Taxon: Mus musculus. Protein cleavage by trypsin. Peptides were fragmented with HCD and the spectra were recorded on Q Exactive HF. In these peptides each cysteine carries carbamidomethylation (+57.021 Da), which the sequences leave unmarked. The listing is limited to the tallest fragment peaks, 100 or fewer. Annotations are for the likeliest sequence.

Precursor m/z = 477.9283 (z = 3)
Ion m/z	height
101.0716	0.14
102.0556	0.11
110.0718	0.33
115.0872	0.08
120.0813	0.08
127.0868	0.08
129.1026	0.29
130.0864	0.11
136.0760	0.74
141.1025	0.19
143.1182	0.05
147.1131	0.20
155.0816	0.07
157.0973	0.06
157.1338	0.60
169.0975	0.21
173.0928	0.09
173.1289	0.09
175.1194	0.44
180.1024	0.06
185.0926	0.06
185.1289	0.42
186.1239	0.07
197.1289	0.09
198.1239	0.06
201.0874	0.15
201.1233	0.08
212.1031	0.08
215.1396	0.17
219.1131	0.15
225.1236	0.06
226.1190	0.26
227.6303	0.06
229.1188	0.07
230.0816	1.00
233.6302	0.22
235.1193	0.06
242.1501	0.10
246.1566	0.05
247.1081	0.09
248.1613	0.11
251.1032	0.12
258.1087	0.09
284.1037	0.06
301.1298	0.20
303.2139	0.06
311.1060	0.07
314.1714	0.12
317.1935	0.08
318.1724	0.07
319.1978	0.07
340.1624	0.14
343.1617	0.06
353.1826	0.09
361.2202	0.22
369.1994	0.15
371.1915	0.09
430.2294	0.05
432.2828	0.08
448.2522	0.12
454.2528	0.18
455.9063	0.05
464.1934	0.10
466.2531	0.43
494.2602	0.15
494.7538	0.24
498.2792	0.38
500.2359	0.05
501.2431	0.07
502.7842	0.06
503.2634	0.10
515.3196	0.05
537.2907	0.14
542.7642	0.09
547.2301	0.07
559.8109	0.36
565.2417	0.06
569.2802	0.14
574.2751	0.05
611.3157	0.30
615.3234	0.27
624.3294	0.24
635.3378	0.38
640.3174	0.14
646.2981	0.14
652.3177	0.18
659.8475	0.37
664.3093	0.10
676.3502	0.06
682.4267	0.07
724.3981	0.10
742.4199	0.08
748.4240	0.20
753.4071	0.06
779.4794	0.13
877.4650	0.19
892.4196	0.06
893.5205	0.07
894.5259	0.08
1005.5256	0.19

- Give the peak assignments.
  101.0716 immonium Q; 102.0556 immonium E; 110.0718 immonium H; 157.1338 a2+; 175.1194 y1+; 185.1289 b2+; 314.1714 b3+; 318.1724 y5++; 353.1826 int EIQ-H2O; 361.2202 y3+; 371.1915 int EIQ; 430.2294 y7-H2O++; 494.2602 y8-H2O++; 494.7538 y8-NH3++; 498.2792 y4+; 500.2359 int EIQE; 503.2634 y8++; 559.8109 y9++; 615.3234 y10-H2O++; 624.3294 y10++; 635.3378 y5+; 659.8475 y11++; 748.4240 y6+; 877.4650 y7+; 1005.5256 y8+

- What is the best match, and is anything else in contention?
  LAEIQELHHSVR
Reliability: confident, 99%
Probably co-isolated: YM[+15.9949]PQNPHIIATK (3+, m/z 476.92): 147.1131 y1+; 248.1613 y2+; 311.1060 b2+; 319.1978 y3+; 432.2828 y4+; 682.4267 y6+; 779.4794 y7+; 893.5205 y8+